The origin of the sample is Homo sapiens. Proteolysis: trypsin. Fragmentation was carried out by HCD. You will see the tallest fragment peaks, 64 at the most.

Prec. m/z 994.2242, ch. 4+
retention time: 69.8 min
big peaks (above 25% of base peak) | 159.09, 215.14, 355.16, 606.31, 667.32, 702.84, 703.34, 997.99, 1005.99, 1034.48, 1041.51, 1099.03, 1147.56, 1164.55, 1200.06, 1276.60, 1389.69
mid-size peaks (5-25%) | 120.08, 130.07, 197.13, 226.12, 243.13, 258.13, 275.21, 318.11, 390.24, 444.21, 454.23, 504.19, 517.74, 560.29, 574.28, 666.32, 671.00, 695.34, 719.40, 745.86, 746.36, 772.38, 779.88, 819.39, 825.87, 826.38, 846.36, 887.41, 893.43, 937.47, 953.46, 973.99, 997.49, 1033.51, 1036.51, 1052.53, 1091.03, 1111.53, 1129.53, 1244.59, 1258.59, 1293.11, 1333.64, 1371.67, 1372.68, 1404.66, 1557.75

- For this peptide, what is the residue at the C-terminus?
  Lysine, written K.

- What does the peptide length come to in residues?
  Residues: 33.

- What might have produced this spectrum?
  EIPFYNHLDFIWAMDAPQEVYNDIVSM[Oxidation]ISEDKK
ID confidence: 0.99
Next best: none in contention

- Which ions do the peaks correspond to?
  * 215.14 = a2
* 1005.99 = y17++
* 159.09 = imm(W)
* 1164.55 = y20++
* 1200.06 = y21++
* 1389.69 = b11
* 1041.51 = y18++
* 355.16 = int. PQE
* 1099.03 = y19++
* 606.31 = y5
* 1276.60 = b10
* 275.21 = y2
* 953.46 = y8
* 454.23 = int. PQEV
* 243.13 = b2
* 226.12 = int. PQ
* 671.00 = y17+++
* 1372.68 = b11-H2O iso1
* 1371.67 = b11-H2O
* 1293.11 = y22++
* 1557.75 = y13
* 973.99 = y17-CH4SO++
* 1244.59 = y31+++
* 746.36 = b6-H2O
* 1052.53 = y9
* 1258.59 = b10-H2O
* 258.13 = int. WA
* 719.40 = y6
* 120.08 = imm(F)
* 318.11 = int. AMD
* 997.49 = b8-NH3
* 772.38 = int. PFYNHL
* 1129.53 = b9
* 893.43 = y15++
* 779.88 = b12-NH3++
* 695.34 = b11++
* 1111.53 = b9-H2O
* 390.24 = y3

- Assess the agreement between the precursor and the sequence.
  The calculated m/z comes out at 994.2220, for an error of +2.2 ppm.